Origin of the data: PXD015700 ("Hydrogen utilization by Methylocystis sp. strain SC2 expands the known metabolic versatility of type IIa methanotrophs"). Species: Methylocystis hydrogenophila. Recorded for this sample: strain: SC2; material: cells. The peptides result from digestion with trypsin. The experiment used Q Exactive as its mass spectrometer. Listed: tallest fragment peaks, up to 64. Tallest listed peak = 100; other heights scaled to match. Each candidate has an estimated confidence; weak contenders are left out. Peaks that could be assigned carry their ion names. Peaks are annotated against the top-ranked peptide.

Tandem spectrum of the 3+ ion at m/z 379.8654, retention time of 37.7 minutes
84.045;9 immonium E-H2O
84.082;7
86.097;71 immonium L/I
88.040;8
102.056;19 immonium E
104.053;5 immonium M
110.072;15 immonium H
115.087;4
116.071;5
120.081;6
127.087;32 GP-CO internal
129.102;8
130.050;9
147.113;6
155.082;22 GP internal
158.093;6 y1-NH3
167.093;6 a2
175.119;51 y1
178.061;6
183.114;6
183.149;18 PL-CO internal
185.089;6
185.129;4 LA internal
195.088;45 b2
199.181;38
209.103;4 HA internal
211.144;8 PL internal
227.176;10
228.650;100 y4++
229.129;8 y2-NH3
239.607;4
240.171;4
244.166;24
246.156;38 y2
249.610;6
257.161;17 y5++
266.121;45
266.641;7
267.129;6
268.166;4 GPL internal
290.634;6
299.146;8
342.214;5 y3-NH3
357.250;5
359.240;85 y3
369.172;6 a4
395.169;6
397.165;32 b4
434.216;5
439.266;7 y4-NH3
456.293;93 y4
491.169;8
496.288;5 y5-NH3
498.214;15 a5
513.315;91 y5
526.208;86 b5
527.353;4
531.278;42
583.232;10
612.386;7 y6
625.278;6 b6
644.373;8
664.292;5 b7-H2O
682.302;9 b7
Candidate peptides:
1) GHAMEVGPLAR, 0.99
Mods: none
Chemical formula: C48H80N16O14S
Precursor error: -1.5 ppm
Intensity explained: 75%
Cleavages seen: 8 of 10
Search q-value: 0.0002
Order not fixed by the main ion series: G1-H2, A3-M4